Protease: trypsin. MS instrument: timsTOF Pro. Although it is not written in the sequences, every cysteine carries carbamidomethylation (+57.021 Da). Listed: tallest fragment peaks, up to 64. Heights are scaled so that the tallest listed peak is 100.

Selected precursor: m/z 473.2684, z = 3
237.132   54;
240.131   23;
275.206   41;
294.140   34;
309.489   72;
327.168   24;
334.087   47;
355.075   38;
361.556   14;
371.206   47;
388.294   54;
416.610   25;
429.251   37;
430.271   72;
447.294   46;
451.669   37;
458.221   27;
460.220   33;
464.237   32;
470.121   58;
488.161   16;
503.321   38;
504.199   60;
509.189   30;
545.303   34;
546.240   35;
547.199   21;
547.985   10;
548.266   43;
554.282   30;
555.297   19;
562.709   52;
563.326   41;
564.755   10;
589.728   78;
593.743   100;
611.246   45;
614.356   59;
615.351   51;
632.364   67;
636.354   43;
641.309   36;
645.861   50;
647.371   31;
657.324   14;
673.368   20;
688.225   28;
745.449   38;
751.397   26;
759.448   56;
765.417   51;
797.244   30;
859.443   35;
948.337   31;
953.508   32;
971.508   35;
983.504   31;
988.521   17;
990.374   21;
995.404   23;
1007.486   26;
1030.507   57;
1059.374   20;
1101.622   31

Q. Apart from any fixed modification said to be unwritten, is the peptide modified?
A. No.

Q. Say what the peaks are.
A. y2 275.206; y3 388.294; y4 503.321; y5 632.364; y6 745.449; y8 988.521; y9 1101.622; b4 430.271; b5 545.303; b9 1030.507; b11++ 636.354; y5-H2O 614.356; y8-NH3 971.508

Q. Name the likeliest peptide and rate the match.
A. KSTLDQIEDIKK (99%)

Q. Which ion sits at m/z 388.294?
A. It is y3 at m/z 388.294: the last 3 residues (IKK), charge 1+.

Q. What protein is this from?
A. Beta-carotene 15,15'-monooxygenase (BKM63_22840, A0A1J7BM67), residues 2 to 13; the same sequence is also encoded elsewhere (other genes: 1).

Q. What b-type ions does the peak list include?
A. b4, b5, b9 and b11.

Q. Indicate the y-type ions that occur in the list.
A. y2, y3, y4, y5, y6, y8 and y9.